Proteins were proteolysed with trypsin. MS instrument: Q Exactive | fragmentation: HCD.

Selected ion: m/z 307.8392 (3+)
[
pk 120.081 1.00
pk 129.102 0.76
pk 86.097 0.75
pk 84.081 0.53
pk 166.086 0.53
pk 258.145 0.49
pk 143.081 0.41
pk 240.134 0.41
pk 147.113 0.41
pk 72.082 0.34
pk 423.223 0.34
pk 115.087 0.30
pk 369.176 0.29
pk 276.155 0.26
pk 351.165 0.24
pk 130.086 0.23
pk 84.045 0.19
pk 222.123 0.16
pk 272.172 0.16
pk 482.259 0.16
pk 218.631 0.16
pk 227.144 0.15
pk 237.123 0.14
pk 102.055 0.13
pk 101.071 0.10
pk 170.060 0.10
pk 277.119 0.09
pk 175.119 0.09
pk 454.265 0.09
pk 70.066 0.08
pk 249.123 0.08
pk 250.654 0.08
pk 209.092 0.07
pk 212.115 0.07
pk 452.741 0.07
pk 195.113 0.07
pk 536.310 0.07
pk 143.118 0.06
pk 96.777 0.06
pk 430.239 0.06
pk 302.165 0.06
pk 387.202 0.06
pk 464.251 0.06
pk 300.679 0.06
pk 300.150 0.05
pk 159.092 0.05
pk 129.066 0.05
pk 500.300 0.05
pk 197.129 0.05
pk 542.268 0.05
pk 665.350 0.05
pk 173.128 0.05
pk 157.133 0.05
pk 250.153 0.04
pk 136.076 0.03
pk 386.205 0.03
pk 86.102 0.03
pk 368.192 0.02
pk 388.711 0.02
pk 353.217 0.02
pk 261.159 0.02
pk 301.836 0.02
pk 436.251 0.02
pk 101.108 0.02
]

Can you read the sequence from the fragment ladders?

The precursor has m/z 307.8392 and charge 3+, which gives a neutral mass of 920.496 Da.

The y-ion series, read from the C-terminus, with a start of 19.018 (water plus a proton):
y1 147.113: +128.095 = K
y2 276.155: +129.042 = E
y3 423.223: +147.068 = F
y4 536.310: +113.087 = L/I
y5 665.350: +129.040 = E
Remainder from the last y ion to MH+: 256.15 = a gap consistent with K + Q

Reading, N- to C-terminus: <gap 256.15>ELFEK (unresolved stretches are given as masses). L stands for leucine or isoleucine, which have the same mass.

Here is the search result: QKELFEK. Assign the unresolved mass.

256.15: QK, 256.154 by calculation
Whole peptide: calculated 920.497 Da, measured 920.496.

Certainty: 99%
Peak assignments: {"120.081": "b2-H2O++", "129.102": "y1-H2O", "86.097": "immonium L/I", "84.081": "immonium K-NH3", "258.145": "y2-H2O", "240.134": "b2-NH3", "147.113": "y1", "423.223": "y3", "369.176": "b3-NH3", "276.155": "y2", "130.086": "y1-NH3", "84.045": "immonium E-H2O", "482.259": "b4-NH3", "102.055": "immonium E", "101.071": "a1", "277.119": "internal FE", "249.123": "internal FE-CO", "212.115": "y3++", "536.310": "y4", "302.165": "parent-NH3+++", "665.350": "y5", "386.205": "b3", "368.192": "b3-H2O", "388.711": "y6-NH3++", "261.159": "internal LF", "301.836": "parent-H2O+++", "101.108": "immonium K"}